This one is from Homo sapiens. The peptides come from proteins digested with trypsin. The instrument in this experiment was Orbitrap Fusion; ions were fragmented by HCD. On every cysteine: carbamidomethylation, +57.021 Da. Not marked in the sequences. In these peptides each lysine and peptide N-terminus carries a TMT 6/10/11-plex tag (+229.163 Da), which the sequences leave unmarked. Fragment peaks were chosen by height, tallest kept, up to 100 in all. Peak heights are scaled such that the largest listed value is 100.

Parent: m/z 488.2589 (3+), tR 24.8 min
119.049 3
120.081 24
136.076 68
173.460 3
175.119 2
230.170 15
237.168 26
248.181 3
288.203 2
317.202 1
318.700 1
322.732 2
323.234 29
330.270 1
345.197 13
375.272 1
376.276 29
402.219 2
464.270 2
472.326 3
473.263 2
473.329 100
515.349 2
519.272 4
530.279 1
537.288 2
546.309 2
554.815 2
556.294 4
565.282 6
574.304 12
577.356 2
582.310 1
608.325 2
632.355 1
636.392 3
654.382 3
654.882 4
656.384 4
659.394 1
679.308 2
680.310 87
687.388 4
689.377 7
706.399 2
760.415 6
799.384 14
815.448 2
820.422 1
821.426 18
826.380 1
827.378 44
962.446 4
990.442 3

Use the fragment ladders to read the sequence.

The precursor sits at m/z 488.2589 with charge 3+, so the neutral mass is 1461.755 Da.

y series, read from the C-terminus, starting from water plus a proton (19.018):
y1 376.276: +357.258 = K(+229.16)
y2 473.329: +97.053 = P
y3 636.392: +163.063 = Y
From the last y ion up to MH+: 826.37 = residues left unassigned

b series | from N-terminus | start H+ (1.007):
b1 345.197: +344.190 = possibly D, after taking off the terminal +229.16
b2 402.219: +57.022 = G
b3 565.282: +163.063 = Y
b4 680.310: +115.028 = D
b5 827.378: +147.068 = F
b6 990.442: +163.064 = Y
The whole peptide (MH+ - H2O) lies 454.31 above the last b ion, matching a gap that could be K(+229.16) + P

Reading, N- to C-terminus: [gap 344.190]GYDFYPK (unresolved stretches are given as masses).

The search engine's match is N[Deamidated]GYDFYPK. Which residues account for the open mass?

344.190: [TMT6plex]-N[Deamidated], 344.190 by calculation
Whole peptide: calculated 1461.755 Da, measured 1461.755.

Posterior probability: 0.99
Ion assignments:
mz,ion
120.081,imm(F)
136.076,imm(Y)
230.170,whole tag
237.168,y2 2+
317.202,a1
318.700,y3 2+
345.197,b1
376.276,y1
402.219,b2
473.329,y2
537.288,a3
565.282,b3
636.392,y3
680.310,b4
799.384,a5
827.378,b5
962.446,a6
990.442,b6